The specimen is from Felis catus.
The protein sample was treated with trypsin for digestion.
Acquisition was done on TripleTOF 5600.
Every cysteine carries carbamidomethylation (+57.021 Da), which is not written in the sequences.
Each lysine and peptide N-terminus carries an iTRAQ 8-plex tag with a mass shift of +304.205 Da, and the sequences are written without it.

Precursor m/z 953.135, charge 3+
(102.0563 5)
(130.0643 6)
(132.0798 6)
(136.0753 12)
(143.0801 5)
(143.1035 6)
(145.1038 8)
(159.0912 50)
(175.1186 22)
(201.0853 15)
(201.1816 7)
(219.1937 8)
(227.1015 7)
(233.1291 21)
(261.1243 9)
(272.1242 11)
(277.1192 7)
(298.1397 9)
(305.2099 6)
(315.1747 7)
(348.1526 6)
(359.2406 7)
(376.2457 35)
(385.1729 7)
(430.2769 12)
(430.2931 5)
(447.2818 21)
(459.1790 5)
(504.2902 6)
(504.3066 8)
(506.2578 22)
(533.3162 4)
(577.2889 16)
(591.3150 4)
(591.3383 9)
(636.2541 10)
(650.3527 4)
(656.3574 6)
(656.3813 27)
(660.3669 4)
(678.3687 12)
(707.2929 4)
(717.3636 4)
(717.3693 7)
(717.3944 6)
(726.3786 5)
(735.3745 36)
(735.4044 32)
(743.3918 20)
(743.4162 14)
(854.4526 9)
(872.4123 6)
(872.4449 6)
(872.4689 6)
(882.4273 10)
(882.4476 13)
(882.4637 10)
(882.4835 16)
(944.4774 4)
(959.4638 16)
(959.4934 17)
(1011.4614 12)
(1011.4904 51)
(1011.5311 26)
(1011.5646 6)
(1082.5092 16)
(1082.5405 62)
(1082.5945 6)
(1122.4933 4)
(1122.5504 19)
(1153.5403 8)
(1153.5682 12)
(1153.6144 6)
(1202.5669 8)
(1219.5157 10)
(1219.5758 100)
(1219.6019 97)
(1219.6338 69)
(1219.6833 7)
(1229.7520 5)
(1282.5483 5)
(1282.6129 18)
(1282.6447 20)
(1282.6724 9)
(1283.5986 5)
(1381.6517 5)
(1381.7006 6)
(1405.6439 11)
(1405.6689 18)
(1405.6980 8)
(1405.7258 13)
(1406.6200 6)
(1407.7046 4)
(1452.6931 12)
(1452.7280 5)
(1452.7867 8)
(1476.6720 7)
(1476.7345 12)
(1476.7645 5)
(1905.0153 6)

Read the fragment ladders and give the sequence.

Given a precursor m/z of 953.135 and a charge of 3+, the neutral mass equals 2856.383 Da.

y-ion series, C-terminus onward, starting at 19.018 (water plus a proton):
y1 175.1186: +156.1008 = R
y3 359.2406: +184.1220 = a gap that fits A + L/I (order open)
y4 430.2769: +71.0363 = A
y6 656.3813: +226.1044 = a gap that fits E + P (order open)
y7 743.4162: +87.0349 = S
y8 872.4449: +129.0287 = E
y9 959.4934: +87.0485 = S
y10 1122.5504: +163.0570 = Y
y11 1219.6019: +97.0515 = P
y12 1405.6689: +186.0670 = W
What remains between the final y ion and the whole peptide (MH+)? 1451.72 = a gap, not read here

From the N-terminus, the b series, with one proton (1.007) as its origin:
b1 376.2457: +375.2384 = A with the terminal +304.21
b2 447.2818: +71.0361 = A
b3 504.3066: +57.0248 = G
b4 591.3383: +87.0317 = S
b5 678.3687: +87.0304 = S
b6 735.4044: +57.0357 = G
b7 882.4637: +147.0593 = F
b8 1011.4904: +129.0267 = E
b9 1082.5405: +71.0501 = A
b10 1153.5682: +71.0277 = A
b11 1282.6129: +129.0447 = E
b12 1381.7006: +99.0877 = V
b13 1452.7280: +71.0274 = A

From these steps alone: AAGSSGFEAAEVAWPYSES<226.1044>A<184.1220>R.

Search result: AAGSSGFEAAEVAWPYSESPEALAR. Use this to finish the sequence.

226.1044 = PE (calculated 226.095)
184.1220 = LA (calculated 184.121)
Peptide mass: 2856.387 Da (calculated).

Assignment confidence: 0.99
Marked peaks: y1 (175.1186), y3 (359.2406), y4 (430.2769), y6 (656.3813), y7 (743.4162), y8 (872.4449), y9 (959.4934), y10 (1122.5504), y11 (1219.6019), y12 (1405.6689), y13 (1476.7345), b1 (376.2457), b2 (447.2818), b3 (504.3066), b4 (591.3383), b5 (678.3687), b6 (735.4044), b7 (882.4637), b8 (1011.4904), b9 (1082.5405), b10 (1153.5682), b11 (1282.6129), b12 (1381.7006), b13 (1452.7280), y7-NH3 (726.3786), y8-H2O (854.4526), y11-NH3 (1202.5669), b5-H2O (660.3669), b6-H2O (717.3944), internal-AA (143.0801), internal-EA (201.0853), internal-PE (227.1015), internal-PY-CO (233.1291), internal-PY (261.1243), internal-EAA (272.1242), internal-FE (277.1192), internal-PEA (298.1397), internal-FEA (348.1526), internal-SPEA (385.1729), imm(E) (102.0563), imm(Y) (136.0753), imm(W) (159.0912), whole tag (305.2099)